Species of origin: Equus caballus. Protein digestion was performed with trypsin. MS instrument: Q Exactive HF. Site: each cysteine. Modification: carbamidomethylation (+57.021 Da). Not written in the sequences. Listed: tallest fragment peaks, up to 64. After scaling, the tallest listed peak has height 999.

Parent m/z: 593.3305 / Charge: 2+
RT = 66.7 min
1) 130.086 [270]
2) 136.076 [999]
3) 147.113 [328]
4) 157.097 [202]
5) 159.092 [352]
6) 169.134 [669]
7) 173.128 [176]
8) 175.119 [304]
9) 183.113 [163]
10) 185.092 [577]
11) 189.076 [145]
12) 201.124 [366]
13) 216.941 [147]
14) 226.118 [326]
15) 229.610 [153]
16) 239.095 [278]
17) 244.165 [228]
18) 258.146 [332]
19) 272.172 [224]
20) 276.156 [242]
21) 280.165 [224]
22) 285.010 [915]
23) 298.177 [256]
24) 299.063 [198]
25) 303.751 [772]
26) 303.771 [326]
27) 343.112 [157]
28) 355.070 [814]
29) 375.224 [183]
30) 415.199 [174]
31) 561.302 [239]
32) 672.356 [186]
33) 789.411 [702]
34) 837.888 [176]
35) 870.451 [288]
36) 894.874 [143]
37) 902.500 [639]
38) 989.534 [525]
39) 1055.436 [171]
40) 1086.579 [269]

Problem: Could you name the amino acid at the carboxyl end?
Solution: Residue: lysine (K).

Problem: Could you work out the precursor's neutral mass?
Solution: The calculation (m/z − 1.00728) × 2 returns 1184.646 Da.

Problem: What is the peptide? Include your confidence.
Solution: VPSILDWVQ[Deamidated]K
Match probability: 99%

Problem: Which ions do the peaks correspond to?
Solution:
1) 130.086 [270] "y1-NH3"
2) 136.076 [999] "none"
3) 147.113 [328] "y1"
4) 157.097 [202] "none"
5) 159.092 [352] "immonium W"
6) 169.134 [669] "a2"
7) 173.128 [176] "none"
8) 175.119 [304] "none"
9) 183.113 [163] "none"
10) 185.092 [577] "none"
11) 189.076 [145] "none"
12) 201.124 [366] "none"
13) 216.941 [147] "none"
14) 226.118 [326] "none"
15) 229.610 [153] "none"
16) 239.095 [278] "none"
17) 244.165 [228] "none"
18) 258.146 [332] "y2-H2O"
19) 272.172 [224] "none"
20) 276.156 [242] "y2"
21) 280.165 [224] "int(PSI-H2O)"
22) 285.010 [915] "none"
23) 298.177 [256] "int(PSI)"
24) 299.063 [198] "none"
25) 303.751 [772] "none"
26) 303.771 [326] "none"
27) 343.112 [157] "none"
28) 355.070 [814] "none"
29) 375.224 [183] "y3"
30) 415.199 [174] "int(LDW)"
31) 561.302 [239] "y4"
32) 672.356 [186] "none"
33) 789.411 [702] "y6"
34) 837.888 [176] "none"
35) 870.451 [288] "none"
36) 894.874 [143] "none"
37) 902.500 [639] "y7"
38) 989.534 [525] "y8"
39) 1055.436 [171] "none"
40) 1086.579 [269] "y9"

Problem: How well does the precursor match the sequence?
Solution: By calculation the m/z is 593.3293, which means an error of +2.0 ppm.

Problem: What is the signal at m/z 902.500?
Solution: Assignment for m/z 902.500: y7, i.e. the last 7 residues (ILDWVQK), charge 1+.

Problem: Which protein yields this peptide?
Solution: Haptoglobin (LOC100067869, F6XWM5), residues 352 to 361.

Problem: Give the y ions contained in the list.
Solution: y1, y2, y3, y4, y6, y7, y8 and y9.